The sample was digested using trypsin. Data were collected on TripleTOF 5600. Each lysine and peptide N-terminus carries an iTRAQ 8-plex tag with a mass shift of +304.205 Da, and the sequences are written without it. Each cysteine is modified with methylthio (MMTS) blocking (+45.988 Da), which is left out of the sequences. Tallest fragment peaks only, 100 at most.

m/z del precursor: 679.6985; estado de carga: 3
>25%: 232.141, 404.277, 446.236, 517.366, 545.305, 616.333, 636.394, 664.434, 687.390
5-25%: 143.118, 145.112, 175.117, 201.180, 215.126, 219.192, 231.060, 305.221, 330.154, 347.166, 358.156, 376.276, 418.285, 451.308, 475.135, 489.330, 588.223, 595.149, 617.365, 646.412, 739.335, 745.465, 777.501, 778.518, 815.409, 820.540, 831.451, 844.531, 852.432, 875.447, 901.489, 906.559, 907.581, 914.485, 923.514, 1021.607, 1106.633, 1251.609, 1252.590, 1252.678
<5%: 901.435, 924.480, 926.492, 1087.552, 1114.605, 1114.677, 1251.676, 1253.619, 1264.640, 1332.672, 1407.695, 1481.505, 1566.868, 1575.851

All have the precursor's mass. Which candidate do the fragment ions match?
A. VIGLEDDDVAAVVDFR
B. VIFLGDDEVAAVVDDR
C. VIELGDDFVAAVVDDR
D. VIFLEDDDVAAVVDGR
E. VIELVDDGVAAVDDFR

Candidate D. Counting the matched b and y ions gives 3 for A, 4 for B, 4 for C, 13 for D and 4 for E.

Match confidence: 99%
Assigned peaks: 175.117 [y1], 231.060 [internal DD], 232.141 [y2], 347.166 [y3], 404.277 [b1], 446.236 [y4], 475.135 [internal EDDD], 517.366 [b2], 545.305 [y5], 616.333 [y6], 646.412 [b3-H2O], 664.434 [b3], 687.390 [y7], 901.489 [y9], 906.559 [b5], 1021.607 [b6]